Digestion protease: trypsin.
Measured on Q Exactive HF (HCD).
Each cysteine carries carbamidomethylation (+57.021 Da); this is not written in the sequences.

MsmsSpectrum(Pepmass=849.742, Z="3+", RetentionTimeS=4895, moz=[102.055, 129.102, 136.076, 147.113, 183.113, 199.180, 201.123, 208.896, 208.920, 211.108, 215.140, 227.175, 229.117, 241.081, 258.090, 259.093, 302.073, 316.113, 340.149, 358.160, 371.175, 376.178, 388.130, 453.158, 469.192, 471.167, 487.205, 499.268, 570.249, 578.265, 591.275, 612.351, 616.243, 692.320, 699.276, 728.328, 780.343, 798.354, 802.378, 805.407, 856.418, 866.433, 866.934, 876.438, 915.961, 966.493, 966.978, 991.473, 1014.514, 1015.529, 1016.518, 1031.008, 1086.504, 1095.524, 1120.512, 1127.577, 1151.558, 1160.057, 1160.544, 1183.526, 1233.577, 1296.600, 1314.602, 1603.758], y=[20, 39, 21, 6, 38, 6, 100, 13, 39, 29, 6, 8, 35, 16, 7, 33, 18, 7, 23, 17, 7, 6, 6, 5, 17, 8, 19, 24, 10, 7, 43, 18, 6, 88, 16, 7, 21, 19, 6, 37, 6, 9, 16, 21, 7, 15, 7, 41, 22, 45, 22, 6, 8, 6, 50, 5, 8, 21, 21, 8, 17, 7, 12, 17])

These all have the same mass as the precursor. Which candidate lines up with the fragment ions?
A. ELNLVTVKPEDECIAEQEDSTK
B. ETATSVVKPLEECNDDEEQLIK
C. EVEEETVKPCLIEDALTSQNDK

C, peptide EVEEETVKPCLIEDALTSQNDK.

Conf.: 99%
Fragment ions: 102.055 [a(1)]; 129.102 [y(1)-H2O]; 147.113 [y(1)]; 199.180 [LI-CO internal]; 201.123 [a(2)]; 211.108 [b(2)-H2O]; 215.140 [LT internal]; 227.175 [LI internal]; 229.117 [b(2)]; 241.081 [EE-H2O internal]; 258.090 [PC internal]; 259.093 [EE internal]; 316.113 [EDA internal]; 340.149 [b(3)-H2O]; 358.160 [b(3)]; 371.175 [PCL internal]; 376.178 [y(3)]; 469.192 [b(4)-H2O]; 487.205 [b(4)]; 499.268 [KPCL internal]; 591.275 [y(5)]; 616.243 [b(5)]; 692.320 [y(6)]; 699.276 [b(6)-H2O]; 728.328 [PCLIED internal]; 798.354 [b(7)-H2O]; 802.378 [y(14)++]; 805.407 [y(7)]; 866.433 [y(15)++]; 866.934 [y(15)++ isotope]; 876.438 [y(8)]; 915.961 [y(16)++]; 966.493 [y(17)++]; 991.473 [y(9)]; 1031.008 [y(18)++]; 1086.504 [b(19)++]; 1095.524 [y(19)++]; 1120.512 [y(10)]; 1151.558 [y(20)-NH3++]; 1160.057 [y(20)++]; 1183.526 [b(10)-H2O]; 1233.577 [y(11)]; 1296.600 [b(11)-H2O]; 1314.602 [b(11)]; 1603.758 [y(14)]